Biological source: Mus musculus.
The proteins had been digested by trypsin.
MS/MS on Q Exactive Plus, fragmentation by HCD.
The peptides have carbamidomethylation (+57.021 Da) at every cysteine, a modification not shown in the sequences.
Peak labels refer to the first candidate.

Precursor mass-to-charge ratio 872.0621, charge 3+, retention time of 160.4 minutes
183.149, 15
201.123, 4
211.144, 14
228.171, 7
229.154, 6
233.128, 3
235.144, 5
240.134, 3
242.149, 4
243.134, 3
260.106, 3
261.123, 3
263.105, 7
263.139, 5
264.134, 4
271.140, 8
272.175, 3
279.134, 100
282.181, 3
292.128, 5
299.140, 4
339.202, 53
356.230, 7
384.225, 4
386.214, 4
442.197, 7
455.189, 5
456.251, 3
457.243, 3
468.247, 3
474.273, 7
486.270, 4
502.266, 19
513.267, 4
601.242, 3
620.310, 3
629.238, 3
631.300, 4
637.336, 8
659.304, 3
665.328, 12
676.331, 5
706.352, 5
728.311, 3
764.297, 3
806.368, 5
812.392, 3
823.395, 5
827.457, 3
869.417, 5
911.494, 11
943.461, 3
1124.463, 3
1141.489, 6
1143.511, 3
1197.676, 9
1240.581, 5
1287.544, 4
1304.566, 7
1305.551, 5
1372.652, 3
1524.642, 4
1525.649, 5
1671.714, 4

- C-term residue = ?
  Y (tyrosine).

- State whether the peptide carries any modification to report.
  Yes. What should be reported: oxidation on M9.

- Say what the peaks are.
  [(279.134, "y2+ +PY"), (442.197, "y3+ +Y"), (943.461, "y7+"), (271.140, "b3+ +VGN"), (384.225, "b4+ +I"), (513.267, "b5+ +E"), (676.331, "b6+ +Y"), (823.395, "b7+ +F"), (1141.489, "b11+"), (1304.566, "b12+ +Y"), (1524.642, "b14+ +YG"), (1671.714, "b15+ +F"), (261.123, "y2-H2O+"), (659.304, "b6-NH3+"), (806.368, "b7-NH3+"), (1124.463, "b11-NH3+"), (1287.544, "b12-NH3+"), (356.230, "a4+"), (339.202, "internal-PLQ"), (455.189, "internal-QYY"), (486.270, "internal-FPLQ"), (502.266, "internal-PLQY"), (665.328, "internal-PLQYY"), (1525.649, "b14+ isotope")]

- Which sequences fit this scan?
  VGNIEYFGM[Oxidation]GGYYGFPLQYYPY
Chance of being right: 99%
Runners-up: -

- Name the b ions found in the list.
  b3, b4, b5, b6, b7, b11, b12, b14 and b15.